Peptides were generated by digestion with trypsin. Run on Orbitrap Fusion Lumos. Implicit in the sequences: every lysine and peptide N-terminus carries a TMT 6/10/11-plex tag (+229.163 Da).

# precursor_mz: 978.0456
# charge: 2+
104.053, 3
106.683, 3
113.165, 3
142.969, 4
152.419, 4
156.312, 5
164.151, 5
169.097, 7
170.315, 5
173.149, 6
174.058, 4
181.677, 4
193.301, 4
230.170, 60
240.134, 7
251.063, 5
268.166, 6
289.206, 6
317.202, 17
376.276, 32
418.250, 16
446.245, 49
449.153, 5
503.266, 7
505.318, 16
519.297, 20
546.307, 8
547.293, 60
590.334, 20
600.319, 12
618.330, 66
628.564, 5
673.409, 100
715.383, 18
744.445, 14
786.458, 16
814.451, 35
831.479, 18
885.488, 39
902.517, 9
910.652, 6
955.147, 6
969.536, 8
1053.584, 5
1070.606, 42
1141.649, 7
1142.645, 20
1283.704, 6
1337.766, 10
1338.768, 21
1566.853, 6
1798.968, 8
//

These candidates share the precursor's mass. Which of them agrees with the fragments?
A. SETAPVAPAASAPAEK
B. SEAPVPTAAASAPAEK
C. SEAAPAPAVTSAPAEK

A (SETAPVAPAASAPAEK). Matched b and y ions stand at 17 for A, 9 for B and 7 for C.

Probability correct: 0.99
Peaks accounted for: 169.097 int. AP, 230.170 whole tag, 240.134 int. APA, 268.166 int. APV, 289.206 a1, 317.202 b1, 376.276 y1, 418.250 a2, 446.245 b2, 505.318 y2, 519.297 a3, 547.293 b3, 590.334 a4, 600.319 b4-H2O, 618.330 b4, 673.409 y4, 715.383 b5, 744.445 y5, 786.458 a6, 814.451 b6, 831.479 y6, 885.488 b7, 902.517 y7, 969.536 prec-NH3++, 1053.584 b9, 1070.606 y9, 1141.649 y10, 1337.766 y12